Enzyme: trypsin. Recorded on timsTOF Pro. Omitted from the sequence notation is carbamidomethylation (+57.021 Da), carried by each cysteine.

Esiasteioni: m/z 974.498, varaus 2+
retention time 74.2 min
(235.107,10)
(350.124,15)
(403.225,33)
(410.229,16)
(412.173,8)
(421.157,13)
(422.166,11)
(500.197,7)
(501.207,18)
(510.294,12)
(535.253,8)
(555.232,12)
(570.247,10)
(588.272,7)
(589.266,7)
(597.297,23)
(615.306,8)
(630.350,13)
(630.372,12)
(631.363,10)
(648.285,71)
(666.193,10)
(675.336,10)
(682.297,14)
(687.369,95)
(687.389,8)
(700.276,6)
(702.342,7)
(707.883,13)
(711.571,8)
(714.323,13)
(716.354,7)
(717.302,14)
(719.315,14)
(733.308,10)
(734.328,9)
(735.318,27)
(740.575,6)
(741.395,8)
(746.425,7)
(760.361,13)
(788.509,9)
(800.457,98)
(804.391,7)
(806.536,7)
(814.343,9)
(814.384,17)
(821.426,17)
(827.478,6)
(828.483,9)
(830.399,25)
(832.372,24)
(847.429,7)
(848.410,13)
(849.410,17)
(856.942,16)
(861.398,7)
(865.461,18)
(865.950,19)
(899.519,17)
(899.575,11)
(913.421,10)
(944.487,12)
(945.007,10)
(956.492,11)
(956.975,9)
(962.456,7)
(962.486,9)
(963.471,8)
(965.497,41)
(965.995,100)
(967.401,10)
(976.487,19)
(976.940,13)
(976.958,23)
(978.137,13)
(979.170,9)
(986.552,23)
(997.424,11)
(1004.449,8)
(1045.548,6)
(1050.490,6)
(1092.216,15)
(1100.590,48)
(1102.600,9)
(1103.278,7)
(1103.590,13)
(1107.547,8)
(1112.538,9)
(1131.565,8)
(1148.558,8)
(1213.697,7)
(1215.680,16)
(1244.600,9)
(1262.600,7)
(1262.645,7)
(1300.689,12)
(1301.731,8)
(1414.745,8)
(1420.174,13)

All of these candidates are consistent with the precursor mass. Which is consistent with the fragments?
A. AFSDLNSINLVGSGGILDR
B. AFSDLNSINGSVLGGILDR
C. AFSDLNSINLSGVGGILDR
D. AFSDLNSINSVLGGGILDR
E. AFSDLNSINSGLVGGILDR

Candidate D. Matched b and y ions stand at 11 for A, 11 for B, 11 for C, 15 for D and 12 for E.

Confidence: 99%
Annotated peaks:
ion	m/z
y3+	403.225
y6+	630.350
y7+	687.369
y8+	800.457
y9+	899.519
y10+	986.552
y11+	1100.590
y12+	1213.697
y13+	1300.689
y14+	1414.745
y14++	707.883
y17++	865.461
b6+	648.285
b7+	735.318
b8+	848.410
b9+	962.456
b11+	1148.558
y17-NH3++	856.942
b7-H2O+	717.302
b8-H2O+	830.399
b12-NH3+	1244.600
prec-H2O++	965.497
prec-NH3++	965.995